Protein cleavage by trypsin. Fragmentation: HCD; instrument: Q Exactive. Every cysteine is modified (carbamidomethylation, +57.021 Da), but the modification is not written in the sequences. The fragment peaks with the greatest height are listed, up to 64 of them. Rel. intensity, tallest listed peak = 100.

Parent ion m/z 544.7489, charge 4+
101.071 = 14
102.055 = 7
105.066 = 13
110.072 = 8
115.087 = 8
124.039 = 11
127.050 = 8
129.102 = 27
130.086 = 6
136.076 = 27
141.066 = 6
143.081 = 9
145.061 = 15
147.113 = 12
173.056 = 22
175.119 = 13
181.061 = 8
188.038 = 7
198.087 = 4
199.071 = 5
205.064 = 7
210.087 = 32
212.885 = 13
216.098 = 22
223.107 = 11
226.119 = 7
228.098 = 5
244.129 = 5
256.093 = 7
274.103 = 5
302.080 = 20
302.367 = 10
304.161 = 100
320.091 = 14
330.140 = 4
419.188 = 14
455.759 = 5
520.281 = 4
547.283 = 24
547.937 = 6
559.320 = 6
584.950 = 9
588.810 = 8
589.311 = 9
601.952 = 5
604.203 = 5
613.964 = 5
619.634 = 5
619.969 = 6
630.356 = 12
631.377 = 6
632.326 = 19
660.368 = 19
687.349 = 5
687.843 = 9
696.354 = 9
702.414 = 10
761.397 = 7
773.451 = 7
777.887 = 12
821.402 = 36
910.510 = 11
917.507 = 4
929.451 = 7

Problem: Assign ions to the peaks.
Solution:
| m/z | ion |
|---|---|
| 175.119 | y1 +R |
| 304.161 | y2 +E |
| 419.188 | y3 +D |
| 547.283 | y4 +K |
| 660.368 | y5 +I |
| 773.451 | y6 +L |
| 910.510 | y7 +H |
| 455.759 | y7^2 |
| 520.281 | y8^2 +E |
| 588.810 | y9^2 +H |
| 632.326 | y10^2 +S |
| 696.354 | y11^2 +Q |
| 777.887 | y12^2 +Y |
| 821.402 | y13^2 +S |
| 547.937 | y13^3 |
| 619.634 | y15^3 +SQ |
| 173.056 | b2 +N(+0.98)G |
| 320.091 | b3 +M(+15.99) |
| 687.349 | y11-H2O^2 |
| 687.843 | y11-NH3^2 |
| 256.093 | b3-CH4SO |
| 302.080 | b3-H2O |
| 604.203 | b6-H2O |
| 145.061 | a2 |
| 198.087 | int. SQ-H2O |
| 205.064 | int. GM(+15.99) |
| 216.098 | int. SQ |
| 244.129 | int. KD |
| 101.071 | immonium Q |
| 102.055 | immonium E |
| 110.072 | immonium H |
| 136.076 | immonium Y |
| 589.311 | y9^2+i |
| 619.969 | y15^3+i |

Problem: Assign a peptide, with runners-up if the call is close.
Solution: N(+0.98)GM(+15.99)SQSYQSHEHLIKDER (confidence 98%)

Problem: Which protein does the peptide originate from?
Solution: Putative outer membrane lipoprotein (lpg1026, Q5ZWQ9), residues 58 to 75.

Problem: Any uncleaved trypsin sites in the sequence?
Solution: Total missed: 1 (after K15).

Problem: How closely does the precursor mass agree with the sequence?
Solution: +0.6 ppm, based on a calculated m/z of 544.7486.

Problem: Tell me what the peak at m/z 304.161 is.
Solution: Identity of m/z 304.161: y2 - the last 2 residues (ER), charge 1+.